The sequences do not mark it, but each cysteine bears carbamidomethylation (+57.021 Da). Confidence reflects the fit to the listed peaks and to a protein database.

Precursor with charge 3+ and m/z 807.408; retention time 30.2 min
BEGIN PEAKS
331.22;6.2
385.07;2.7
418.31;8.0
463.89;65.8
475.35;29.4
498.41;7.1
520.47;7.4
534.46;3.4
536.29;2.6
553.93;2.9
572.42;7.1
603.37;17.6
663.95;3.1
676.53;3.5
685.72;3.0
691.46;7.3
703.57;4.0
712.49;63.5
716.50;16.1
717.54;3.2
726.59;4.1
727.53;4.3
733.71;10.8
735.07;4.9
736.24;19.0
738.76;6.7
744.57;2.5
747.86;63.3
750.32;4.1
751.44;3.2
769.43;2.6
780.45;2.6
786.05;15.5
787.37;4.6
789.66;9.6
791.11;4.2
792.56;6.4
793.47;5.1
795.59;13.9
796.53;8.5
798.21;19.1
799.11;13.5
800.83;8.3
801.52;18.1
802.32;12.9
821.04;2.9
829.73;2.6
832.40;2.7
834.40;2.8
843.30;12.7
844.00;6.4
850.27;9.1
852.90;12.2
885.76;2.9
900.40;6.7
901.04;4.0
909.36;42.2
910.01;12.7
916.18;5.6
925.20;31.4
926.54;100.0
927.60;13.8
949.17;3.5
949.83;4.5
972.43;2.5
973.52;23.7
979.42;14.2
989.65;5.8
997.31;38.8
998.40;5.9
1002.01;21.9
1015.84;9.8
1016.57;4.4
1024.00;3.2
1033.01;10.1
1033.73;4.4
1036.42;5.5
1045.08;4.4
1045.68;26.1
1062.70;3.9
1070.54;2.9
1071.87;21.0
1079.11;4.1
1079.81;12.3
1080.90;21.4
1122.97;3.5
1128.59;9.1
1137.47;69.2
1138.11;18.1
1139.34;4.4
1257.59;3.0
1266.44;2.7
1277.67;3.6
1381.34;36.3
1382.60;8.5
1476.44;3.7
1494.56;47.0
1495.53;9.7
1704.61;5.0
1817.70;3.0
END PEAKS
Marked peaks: 331.22 (y3) | 418.31 (y4) | 463.89 (y9^2) | 475.35 (y5) | 520.47 (y10^2) | 572.42 (b5) | 603.37 (y6) | 663.95 (y13^2) | 691.46 (b12^2) | 712.49 (y14^2) | 716.50 (y7) | 717.54 (y7+i) | 747.86 (b13^2) | 786.05 (y15^2) | 787.37 (b14-18^2) | 801.52 (p-18^3) | 832.40 (b7-18) | 843.30 (y16^2) | 850.27 (b7) | 852.90 (b15^2) | 909.36 (b16^2) | 925.20 (y17^2) | 926.54 (y9) | 927.60 (y9+i) | 973.52 (b17^2) | 979.42 (b8-18) | 989.65 (y18^2) | 997.31 (b8) | 998.40 (b8+i) | 1002.01 (b18^2) | 1033.01 (y19^2) | 1045.68 (b19^2) | 1080.90 (b20^2 or y20-18^2) | 1128.59 (b21-18^2) | 1137.47 (b21^2) | 1266.44 (b11) | 1381.34 (b12) | 1494.56 (b13) | 1495.53 (b13+i)
Potential peptides:
* ELLSEYDFPGDDLPLIQGSALK (confidence 99%)
Formula: C110H170N24O37
Monoisotopic mass: 2419.2159 Da
Share of listed intensity explained: 70%
Neutral mass: 2419.202 Da
Stretches of unproven order: E1-L3, G10-D11, P14-L15, A20-L21

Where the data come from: Digested with trypsin. MS instrument: LTQ Orbitrap | fragmentation: CID. Fragment m/z values are accurate only to about 0.5.